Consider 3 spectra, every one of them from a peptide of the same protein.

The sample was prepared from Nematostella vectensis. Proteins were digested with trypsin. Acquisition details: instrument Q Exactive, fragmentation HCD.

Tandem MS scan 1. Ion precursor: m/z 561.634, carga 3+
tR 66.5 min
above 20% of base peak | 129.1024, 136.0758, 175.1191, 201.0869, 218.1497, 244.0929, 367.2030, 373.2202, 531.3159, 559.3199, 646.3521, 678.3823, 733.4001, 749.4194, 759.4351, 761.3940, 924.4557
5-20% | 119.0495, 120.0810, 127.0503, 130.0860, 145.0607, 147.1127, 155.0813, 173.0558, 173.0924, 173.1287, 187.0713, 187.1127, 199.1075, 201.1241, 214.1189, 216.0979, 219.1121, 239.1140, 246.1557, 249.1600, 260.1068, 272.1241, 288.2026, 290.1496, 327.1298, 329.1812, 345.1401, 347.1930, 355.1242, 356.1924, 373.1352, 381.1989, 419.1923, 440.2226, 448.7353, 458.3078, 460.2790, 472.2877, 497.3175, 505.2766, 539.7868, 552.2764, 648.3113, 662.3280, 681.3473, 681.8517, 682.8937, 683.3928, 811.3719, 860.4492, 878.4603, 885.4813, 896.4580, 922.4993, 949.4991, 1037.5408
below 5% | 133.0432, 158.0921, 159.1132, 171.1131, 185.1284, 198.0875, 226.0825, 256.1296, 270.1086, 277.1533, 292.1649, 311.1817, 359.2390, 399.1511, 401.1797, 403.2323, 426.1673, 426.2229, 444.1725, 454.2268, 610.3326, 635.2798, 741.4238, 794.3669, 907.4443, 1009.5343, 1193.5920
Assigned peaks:
y1 175.1191
y3 373.2202
y3(2+) 187.1127
y4 472.2877
y5 559.3199
y6 646.3521
y7 759.4351
y8 922.4993
b2 277.1533
b5 662.3280
b6 761.3940
b6(2+) 381.1989
b7 924.4557
b8 1037.5408
y1-17 158.0921
y3-17 356.1924
y7-18 741.4238
b10-18 1193.5920
a2 249.1600
a6 733.4001
a7 896.4580
internal PT-28 171.1131
internal LS-28 173.1287
internal PT 199.1075
internal LS 201.1241
internal NV 214.1189
immonium Y 136.0758
Hits:
#1 IYRDNVYLSSVPTR: 99%

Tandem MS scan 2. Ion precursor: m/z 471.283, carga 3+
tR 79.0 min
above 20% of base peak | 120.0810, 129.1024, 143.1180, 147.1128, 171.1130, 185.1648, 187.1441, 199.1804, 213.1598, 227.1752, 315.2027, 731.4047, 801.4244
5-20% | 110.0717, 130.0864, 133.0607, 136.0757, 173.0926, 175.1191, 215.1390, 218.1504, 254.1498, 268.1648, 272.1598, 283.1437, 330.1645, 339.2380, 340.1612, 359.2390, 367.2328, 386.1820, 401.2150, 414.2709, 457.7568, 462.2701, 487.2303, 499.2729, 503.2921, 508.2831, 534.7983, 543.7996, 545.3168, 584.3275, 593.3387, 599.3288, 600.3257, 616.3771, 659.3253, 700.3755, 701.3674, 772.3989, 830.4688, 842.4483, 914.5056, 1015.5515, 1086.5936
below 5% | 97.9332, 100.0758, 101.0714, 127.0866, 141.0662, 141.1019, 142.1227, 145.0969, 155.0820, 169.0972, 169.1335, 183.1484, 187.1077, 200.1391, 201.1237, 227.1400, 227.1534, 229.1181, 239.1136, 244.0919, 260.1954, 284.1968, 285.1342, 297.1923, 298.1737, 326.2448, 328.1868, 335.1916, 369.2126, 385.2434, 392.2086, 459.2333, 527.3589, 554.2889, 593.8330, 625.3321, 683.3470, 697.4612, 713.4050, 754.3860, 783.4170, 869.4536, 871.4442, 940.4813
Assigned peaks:
y1 147.1128
y2 218.1504
y3 315.2027
y4 462.2701
y5 599.3288
y6 700.3755
y7 801.4244
y7(2+) 401.2150
y8 914.5056
y8(2+) 457.7568
y9 1015.5515
y9(2+) 508.2831
y10 1086.5936
y10(2+) 543.7996
y11(2+) 593.3387
b2 227.1752
b3 326.2448
y1-18 129.1024
y1-17 130.0864
y2-18 200.1391
y2-17 201.1237
y3-18 297.1923
y3-17 298.1737
y6-17 683.3470
y7-18 783.4170
y7-18(2+) 392.2086
y9-18(2+) 499.2729
y10-18(2+) 534.7983
y11-18(2+) 584.3275
a2 199.1804
internal PA-28 141.1019
internal VA-28 143.1180
internal AT-28 145.0969
internal AT-18 155.0820
internal PA 169.0972
internal VA 171.1130
internal AT 173.0926
internal LV-28 185.1648
internal TI-28 187.1441
internal LV 213.1598
internal TI 215.1390
internal TH 239.1136
internal VAT-18 254.1498
internal VAT 272.1598
internal LVA 284.1968
internal HF 285.1342
internal TTH 340.1612
internal LVAT 385.2434
internal THF 386.1820
internal TTHF 487.2303
immonium H 110.0717
immonium F 120.0810
Hits:
#1 ILVATITTHFPAK: 99%

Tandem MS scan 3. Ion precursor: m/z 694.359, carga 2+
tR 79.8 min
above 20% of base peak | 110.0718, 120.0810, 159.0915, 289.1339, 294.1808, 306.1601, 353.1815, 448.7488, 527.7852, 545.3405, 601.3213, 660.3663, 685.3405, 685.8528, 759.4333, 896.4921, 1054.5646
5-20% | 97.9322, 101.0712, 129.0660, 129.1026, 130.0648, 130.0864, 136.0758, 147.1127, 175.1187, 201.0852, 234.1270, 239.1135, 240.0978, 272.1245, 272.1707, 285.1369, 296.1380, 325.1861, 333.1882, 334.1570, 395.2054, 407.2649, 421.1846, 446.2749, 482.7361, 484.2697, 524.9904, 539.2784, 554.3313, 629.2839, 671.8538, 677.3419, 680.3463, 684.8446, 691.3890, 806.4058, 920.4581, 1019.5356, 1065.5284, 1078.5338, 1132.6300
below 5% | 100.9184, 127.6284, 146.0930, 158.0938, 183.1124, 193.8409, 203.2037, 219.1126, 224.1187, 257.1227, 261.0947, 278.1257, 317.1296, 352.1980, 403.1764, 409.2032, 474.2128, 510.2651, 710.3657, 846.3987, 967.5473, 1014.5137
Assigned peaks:
y1 175.1187
y3 333.1882
y4 446.2749
y5 545.3405
y6 660.3663
y7 759.4333
y8 896.4921
y8(2+) 448.7488
y9(2+) 484.2697
y10 1054.5646
y10(2+) 527.7852
y11(2+) 601.3213
b2 334.1570
b3 421.1846
b5 629.2839
y1-17 158.0938
b3-18 403.1764
b4-18 474.2128
a2 306.1601
precursor-17(2+) 685.8528
internal SAH-18 278.1257
internal SAH 296.1380
internal SAHV 395.2054
immonium H 110.0718
immonium F 120.0810
immonium W 159.0915
Hits:
#1 WFSAHVDVIGTR: 99%

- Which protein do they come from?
  3-keto-disaccharide hydrolase domain-containing protein (NEMVEDRAFT_v1g246689, A7SQ30).

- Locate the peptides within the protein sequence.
  WFSAHVDVIGTR (328-339), ILVATITTHFPAK (347-359), IYRDNVYLSSVPTR (524-537).

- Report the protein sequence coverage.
  covered=39; length=748 residues; coverage=5%